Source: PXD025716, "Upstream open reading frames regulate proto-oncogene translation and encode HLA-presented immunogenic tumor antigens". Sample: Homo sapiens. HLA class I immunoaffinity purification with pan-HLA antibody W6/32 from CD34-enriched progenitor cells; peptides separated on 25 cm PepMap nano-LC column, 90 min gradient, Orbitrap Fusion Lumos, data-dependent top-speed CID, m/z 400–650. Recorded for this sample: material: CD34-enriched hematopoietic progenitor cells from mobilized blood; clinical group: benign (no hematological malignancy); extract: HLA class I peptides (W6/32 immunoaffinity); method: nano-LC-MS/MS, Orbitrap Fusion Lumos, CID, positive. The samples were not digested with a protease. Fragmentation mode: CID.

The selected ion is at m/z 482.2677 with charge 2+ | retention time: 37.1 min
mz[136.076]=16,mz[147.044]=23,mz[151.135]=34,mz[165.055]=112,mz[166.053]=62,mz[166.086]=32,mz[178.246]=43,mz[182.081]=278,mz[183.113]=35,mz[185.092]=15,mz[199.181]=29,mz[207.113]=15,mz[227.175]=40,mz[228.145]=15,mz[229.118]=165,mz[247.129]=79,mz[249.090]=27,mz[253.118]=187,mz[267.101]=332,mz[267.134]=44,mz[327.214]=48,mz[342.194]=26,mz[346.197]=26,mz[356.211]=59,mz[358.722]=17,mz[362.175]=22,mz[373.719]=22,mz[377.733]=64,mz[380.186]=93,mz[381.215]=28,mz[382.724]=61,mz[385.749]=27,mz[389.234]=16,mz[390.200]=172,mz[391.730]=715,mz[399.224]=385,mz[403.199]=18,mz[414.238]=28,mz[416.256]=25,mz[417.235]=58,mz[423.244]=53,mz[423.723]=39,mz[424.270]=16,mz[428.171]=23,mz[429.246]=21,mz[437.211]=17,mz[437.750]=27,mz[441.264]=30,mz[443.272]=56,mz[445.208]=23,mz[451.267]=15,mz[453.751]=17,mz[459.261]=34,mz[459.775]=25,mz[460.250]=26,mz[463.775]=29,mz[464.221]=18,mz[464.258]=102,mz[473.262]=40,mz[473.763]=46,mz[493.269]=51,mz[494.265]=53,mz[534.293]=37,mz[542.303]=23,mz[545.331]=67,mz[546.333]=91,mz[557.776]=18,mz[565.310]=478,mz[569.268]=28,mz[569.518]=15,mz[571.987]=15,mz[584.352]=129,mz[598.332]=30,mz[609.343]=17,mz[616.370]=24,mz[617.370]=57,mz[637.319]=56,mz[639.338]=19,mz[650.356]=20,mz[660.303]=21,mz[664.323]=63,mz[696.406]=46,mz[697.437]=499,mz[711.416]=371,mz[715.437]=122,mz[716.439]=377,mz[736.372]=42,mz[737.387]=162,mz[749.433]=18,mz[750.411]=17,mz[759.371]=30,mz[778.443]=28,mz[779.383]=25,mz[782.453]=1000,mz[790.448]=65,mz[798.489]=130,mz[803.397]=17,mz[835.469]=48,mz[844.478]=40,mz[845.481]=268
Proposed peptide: ARVPSSLAY
Estimated probability: 99%
Not ruled out: -
Elemental formula: C43H70N12O13 | Bonds covered: 6 of 8 | Protein: Inner centromere protein (INCENP, Q9NQS7) | Position in protein: 905-913
Fragment matches: 136.076 is Imm-Y; 182.081 is y1; 228.145 is b2; 253.118 is y2; 327.214 is b3; 356.211 is b7++; 382.724 is b8-H2O++; 391.730 is b8++; 424.270 is b4; 473.262 is precursor-H2O++; 473.763 is precursor-H2O++ isotope; 598.332 is b6; 637.319 is y6; 711.416 is b7; 782.453 is b8
Probable second peptide in the scan: GRTGVLITM[Oxidation]/2 at m/z 482.27, with 166.053 is y1; 267.101 is y2; 380.186 is y3; 493.269 is y4; 584.352 is b6; 697.437 is b7; 750.411 is y7; 798.489 is b8